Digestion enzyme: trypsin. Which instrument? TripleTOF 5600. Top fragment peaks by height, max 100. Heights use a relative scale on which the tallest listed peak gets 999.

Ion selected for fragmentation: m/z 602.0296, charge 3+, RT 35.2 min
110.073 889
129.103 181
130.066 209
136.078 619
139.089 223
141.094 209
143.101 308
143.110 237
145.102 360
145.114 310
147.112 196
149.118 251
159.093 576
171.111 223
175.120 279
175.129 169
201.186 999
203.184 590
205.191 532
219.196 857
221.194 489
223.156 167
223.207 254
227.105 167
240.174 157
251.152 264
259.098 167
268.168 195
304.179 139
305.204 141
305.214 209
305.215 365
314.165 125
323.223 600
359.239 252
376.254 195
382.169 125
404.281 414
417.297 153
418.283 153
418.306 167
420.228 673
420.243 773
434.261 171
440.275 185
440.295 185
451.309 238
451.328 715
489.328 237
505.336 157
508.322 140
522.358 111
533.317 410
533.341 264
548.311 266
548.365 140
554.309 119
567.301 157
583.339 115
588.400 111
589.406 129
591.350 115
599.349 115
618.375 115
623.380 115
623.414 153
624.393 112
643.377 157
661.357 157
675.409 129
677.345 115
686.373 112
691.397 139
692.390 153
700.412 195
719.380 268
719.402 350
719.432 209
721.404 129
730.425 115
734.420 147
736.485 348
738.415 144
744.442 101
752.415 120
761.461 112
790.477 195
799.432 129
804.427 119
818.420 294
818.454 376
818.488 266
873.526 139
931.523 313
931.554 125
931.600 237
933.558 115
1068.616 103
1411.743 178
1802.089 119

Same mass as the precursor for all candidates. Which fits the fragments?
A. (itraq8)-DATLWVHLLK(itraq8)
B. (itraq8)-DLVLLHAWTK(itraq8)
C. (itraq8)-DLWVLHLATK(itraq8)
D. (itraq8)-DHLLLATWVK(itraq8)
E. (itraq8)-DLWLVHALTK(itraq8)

Answer: C, (itraq8)-DLWVLHLATK(itraq8). Looking at matched b and y ions, we get 1 for A, 2 for B, 8 for C, 3 for D and 6 for E.

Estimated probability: 90%
Peak identities: 110.073: H immonium | 420.243: b1 | 159.093: W immonium | 533.317: b2 | 719.402: b3 | 736.485: y4 | 305.214: whole tag | 268.168: y2-NH3++ | 505.336: a2 | 623.414: y3 | 691.397: a3 | 931.554: b5 | 591.350: b7++ | 1068.616: b6